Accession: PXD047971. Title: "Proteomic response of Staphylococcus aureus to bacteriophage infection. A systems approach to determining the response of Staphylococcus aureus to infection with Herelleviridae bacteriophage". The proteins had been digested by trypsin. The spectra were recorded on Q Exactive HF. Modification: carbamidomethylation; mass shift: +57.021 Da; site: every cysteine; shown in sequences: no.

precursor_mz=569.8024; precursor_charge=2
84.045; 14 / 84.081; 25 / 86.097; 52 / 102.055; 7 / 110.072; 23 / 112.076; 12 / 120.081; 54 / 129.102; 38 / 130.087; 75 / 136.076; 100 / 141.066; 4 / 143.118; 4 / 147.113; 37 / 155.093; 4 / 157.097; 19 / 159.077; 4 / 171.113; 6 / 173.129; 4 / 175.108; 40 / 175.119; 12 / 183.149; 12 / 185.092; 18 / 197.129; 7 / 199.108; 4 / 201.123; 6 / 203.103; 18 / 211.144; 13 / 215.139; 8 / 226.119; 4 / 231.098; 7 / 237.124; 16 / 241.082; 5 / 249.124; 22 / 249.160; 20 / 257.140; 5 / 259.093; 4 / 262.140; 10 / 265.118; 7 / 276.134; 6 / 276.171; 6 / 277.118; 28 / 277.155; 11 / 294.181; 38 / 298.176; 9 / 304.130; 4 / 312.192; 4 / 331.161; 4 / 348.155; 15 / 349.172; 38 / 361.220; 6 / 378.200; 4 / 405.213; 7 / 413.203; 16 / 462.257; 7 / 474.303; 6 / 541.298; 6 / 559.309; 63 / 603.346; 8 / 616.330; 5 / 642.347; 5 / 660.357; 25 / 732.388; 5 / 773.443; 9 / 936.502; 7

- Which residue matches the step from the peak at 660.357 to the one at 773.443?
  The difference is 113.086, which corresponds to leucine or isoleucine (L/I), residue mass 113.084.

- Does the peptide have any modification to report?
  No.

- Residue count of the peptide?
  The peptide has 10 residues.

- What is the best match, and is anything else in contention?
  TTYLTPLSDK
Posterior probability: 99%

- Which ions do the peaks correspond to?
  - 84.081: immonium K-17
- 86.097: immonium L/I
- 129.102: y1-18
- 130.087: y1-17
- 136.076: immonium Y
- 147.113: y1
- 171.113: internal TP-28
- 173.129: internal LS-28
- 175.108: a2
- 183.149: internal PL-28
- 185.092: b2-18
- 197.129: internal LT-18
- 199.108: internal TP
- 201.123: internal LS
- 203.103: b2
- 211.144: internal PL
- 215.139: internal LT
- 237.124: internal TY-28
- 249.160: internal YL-28
- 262.140: y2
- 265.118: internal TY
- 277.155: internal YL
- 294.181: internal LTP-18
- 298.176: internal PLS
- 312.192: internal LTP
- 331.161: y3-18
- 348.155: b3-18
- 349.172: y3
- 378.200: internal TYL
- 413.203: internal PLSD
- 462.257: y4
- 541.298: y5-18
- 559.309: y5
- 642.347: y6-18
- 660.357: y6
- 773.443: y7
- 936.502: y8